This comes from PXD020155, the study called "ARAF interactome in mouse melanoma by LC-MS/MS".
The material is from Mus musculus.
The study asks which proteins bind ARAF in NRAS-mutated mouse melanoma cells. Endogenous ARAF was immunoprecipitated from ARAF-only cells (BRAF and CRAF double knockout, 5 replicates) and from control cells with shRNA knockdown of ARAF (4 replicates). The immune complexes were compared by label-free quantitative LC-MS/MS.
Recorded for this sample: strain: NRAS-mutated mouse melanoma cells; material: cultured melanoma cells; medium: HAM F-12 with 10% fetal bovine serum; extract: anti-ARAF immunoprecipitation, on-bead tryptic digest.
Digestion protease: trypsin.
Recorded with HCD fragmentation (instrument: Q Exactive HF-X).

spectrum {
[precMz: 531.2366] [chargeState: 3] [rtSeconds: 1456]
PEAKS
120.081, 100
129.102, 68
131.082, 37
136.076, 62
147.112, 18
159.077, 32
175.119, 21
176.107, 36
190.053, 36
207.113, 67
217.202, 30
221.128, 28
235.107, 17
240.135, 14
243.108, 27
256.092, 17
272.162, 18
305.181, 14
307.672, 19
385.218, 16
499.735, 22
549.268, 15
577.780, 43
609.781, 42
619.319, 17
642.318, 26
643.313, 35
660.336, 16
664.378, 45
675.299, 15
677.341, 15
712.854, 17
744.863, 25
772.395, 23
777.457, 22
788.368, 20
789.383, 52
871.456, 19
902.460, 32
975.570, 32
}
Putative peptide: AGNMGVGM(+15.99)EDGERPR, probability 90%
Modified residues: oxidation on M8
Calculated mass: 1590.6879 Da
Error: +0.1 ppm
Bond coverage: 4 of 14
Taxon: Mus musculus
Order not fixed by the main ion series: A1-N3, G5-D10, G11-P14
Annotated peaks: 175.119 y_1 | 243.108 b_3 | 307.672 y_5++ | 577.780 y_11-CH4SO++ | 609.781 y_11++ | 675.299 y_12++
Likely co-fragmented peptide: AYQKQPTIFQNKK, charge 3, m/z 531.96; its peaks: 147.112 y_1 | 235.107 b_2 | 619.319 b_5 | 664.378 y_5 | 777.457 y_6 | 975.570 y_8